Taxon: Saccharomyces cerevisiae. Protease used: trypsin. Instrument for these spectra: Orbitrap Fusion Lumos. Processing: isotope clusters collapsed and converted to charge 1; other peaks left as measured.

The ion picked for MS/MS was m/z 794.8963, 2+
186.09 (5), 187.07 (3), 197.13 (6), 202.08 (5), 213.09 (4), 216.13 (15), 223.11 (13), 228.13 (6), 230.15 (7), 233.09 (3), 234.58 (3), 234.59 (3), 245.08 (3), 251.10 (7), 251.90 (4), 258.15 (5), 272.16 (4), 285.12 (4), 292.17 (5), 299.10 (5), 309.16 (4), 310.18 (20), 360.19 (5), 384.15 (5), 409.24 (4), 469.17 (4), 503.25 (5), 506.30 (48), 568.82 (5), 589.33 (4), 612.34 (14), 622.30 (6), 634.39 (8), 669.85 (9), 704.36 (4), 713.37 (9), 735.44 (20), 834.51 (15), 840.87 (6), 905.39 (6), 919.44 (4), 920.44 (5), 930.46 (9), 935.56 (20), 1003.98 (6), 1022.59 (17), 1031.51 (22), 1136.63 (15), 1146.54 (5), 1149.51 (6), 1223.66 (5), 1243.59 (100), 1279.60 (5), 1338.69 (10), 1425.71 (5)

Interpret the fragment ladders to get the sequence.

Neutral mass 1587.778 Da (precursor m/z 794.8963, 2+).

Reading the y ions from the C-terminus, with water plus a proton (19.018) as the start:
y2 310.18: +291.16 = a gap, perhaps K + Y
y3 409.24: +99.06 = V
y4 506.30: +97.06 = P
y5 634.39: +128.09 = K
y6 735.44: +101.05 = T
y7 834.51: +99.07 = V
y8 935.56: +101.05 = T
y9 1022.59: +87.03 = S
y10 1136.63: +114.04 = N
y11 1223.66: +87.03 = S
y12 1338.69: +115.03 = possibly D
y13 1425.71: +87.02 = S
The gap from the last y ion to the whole peptide (MH+) is 163.08, which corresponds to Y

So far the sequence reads YS[gap 115.03]SNSTVTKPV[gap 291.16], with masses in place of the unread parts.

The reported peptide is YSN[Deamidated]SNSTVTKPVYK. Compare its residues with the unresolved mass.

N[Deamidated] accounts for the 115.03 gap (calc. 115.027).
YK accounts for the 291.16 gap (calc. 291.158).
The whole peptide comes to 1587.778 Da, against 1587.778 measured.

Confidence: secure
Peak annotations: y_2 310.18; y_3 409.24; y_4 506.30; y_5 634.39; y_6 735.44; y_7 834.51; y_8 935.56; y_9 1022.59; y_10 1136.63; y_10++ 568.82; y_11 1223.66; y_11++ 612.34; y_12 1338.69; y_12++ 669.85; y_13 1425.71; y_13++ 713.37; b_2 251.10; y_2-H2O 292.17; y_13-H2O++ 704.36; b_2-H2O 233.09; a_2 223.11; int. PV 197.13; int. SN 202.08; int. TK 230.15; int. PVY 360.19